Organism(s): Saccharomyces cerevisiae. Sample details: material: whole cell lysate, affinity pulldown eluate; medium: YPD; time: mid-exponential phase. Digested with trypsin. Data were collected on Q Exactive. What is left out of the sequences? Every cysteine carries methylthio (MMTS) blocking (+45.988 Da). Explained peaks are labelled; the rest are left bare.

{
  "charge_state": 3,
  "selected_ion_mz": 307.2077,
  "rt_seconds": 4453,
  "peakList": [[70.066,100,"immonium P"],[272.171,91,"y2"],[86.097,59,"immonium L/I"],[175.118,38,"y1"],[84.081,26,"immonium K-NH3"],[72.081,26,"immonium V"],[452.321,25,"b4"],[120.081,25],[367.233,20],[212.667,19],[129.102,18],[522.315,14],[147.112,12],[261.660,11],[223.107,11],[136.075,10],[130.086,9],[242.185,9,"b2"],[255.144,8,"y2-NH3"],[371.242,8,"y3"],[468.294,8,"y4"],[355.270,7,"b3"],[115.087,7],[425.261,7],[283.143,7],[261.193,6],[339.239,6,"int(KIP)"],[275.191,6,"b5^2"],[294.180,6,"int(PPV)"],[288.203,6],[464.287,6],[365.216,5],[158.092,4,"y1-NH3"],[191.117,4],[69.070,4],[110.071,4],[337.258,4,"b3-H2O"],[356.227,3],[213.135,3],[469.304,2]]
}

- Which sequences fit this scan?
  {"LKIPPVPR": 0.99}